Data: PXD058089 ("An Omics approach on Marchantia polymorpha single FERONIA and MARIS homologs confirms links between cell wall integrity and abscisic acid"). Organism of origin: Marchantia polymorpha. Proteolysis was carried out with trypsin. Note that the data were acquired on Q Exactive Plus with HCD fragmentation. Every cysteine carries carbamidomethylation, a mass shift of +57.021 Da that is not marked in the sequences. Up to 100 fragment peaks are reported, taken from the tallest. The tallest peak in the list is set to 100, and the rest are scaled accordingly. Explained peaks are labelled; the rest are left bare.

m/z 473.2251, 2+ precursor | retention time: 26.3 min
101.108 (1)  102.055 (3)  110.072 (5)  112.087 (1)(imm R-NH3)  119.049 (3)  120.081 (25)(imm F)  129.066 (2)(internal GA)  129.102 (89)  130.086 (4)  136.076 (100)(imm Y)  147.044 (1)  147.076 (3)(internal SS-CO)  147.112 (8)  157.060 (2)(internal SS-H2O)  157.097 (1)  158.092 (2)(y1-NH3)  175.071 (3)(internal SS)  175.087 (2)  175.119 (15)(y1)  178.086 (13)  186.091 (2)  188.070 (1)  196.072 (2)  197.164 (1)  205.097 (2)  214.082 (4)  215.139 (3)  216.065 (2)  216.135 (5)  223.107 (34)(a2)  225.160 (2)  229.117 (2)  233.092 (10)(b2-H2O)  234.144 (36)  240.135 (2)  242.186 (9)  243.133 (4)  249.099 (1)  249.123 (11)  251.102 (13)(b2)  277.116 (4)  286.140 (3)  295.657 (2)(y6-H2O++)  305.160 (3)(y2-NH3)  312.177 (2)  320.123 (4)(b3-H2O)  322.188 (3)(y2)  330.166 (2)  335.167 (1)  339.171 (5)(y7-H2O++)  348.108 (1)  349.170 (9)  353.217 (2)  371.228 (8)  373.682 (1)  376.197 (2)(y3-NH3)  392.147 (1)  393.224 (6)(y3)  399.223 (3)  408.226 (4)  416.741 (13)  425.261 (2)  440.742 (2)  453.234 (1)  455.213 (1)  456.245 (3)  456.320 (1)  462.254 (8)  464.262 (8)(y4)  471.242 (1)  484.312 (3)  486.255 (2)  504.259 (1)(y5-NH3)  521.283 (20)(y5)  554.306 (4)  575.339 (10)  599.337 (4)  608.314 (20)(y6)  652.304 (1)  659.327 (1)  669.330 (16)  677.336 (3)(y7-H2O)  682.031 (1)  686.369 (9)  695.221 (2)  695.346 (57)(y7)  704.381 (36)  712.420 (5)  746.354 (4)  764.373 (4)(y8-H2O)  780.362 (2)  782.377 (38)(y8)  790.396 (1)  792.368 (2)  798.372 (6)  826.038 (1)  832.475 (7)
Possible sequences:
- YSSSGAAFR | 0.99
Modified residues: none
Molecular formula: C41H60N12O14
Precursor mass error: +0.5 ppm
Matched intensity: 49%
Cleavages seen: 8 of 8
Neutral mass: 944.436 Da